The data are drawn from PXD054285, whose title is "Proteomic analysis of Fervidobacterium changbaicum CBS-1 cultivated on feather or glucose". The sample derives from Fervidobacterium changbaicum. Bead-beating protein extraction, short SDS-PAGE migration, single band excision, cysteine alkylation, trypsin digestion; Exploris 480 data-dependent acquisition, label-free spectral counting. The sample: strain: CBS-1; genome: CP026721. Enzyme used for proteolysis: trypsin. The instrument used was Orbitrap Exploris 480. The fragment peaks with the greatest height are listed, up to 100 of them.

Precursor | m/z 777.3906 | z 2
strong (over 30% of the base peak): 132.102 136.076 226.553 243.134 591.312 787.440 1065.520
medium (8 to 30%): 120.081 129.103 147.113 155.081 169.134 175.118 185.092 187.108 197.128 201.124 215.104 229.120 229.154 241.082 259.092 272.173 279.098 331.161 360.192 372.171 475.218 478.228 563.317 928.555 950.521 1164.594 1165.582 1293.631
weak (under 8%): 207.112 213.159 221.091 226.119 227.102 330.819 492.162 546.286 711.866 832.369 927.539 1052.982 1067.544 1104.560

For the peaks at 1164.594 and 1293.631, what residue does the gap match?
A difference of 129.037 is observed; it matches glutamate (E), residue mass 129.043.

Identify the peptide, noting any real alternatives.
KGYELPVYDVEEL
Estimated probability: 99%

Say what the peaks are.
1065.520 is b_9; 243.134 is y_2-H2O; 591.312 is b_5; 787.440 is b_7; 136.076 is imm(Y); 132.102 is y_1; 1164.594 is b_10; 475.218 is int. PVYD; 1293.631 is b_11; 563.317 is a_5; 372.171 is y_3-H2O; 478.228 is b_4; 360.192 is int. PVY